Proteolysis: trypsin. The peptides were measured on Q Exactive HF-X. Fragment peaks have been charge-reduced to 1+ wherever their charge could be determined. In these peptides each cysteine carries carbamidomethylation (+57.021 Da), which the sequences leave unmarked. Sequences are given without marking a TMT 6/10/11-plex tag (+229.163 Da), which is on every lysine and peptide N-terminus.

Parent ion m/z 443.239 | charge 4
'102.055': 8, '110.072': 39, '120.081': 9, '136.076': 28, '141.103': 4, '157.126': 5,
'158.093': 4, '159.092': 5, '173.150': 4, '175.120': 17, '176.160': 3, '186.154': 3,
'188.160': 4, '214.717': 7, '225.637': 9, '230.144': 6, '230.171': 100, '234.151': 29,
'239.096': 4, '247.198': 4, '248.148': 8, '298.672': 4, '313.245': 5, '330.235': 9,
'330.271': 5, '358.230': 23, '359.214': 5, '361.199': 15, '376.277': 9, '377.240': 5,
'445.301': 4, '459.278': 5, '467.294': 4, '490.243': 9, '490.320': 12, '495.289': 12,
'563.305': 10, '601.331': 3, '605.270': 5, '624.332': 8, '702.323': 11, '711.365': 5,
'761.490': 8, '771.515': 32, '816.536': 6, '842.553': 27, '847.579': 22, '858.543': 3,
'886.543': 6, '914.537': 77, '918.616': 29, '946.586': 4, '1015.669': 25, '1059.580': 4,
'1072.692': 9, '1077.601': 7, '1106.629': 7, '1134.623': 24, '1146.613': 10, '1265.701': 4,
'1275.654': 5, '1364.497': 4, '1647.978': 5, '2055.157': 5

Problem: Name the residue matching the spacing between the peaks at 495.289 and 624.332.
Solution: The spacing of 129.043 matches glutamate (E), whose residue mass is 129.043.

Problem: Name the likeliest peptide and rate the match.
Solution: QHESKPDEWR
Confidence: secure

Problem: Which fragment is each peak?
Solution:
E immonium: 102.055
H immonium: 110.072
y_1-NH3: 158.093
W immonium: 159.092
y_1: 175.120
cleaved tag: 230.171
b_2(2+): 248.148
a_1: 330.235
b_1: 358.230
y_2: 361.199
a_2: 467.294
y_3: 490.243
b_2: 495.289
y_4: 605.270
b_3: 624.332
y_5: 702.323
b_4: 711.365
y_6: 1059.580
y_7: 1146.613
y_8: 1275.654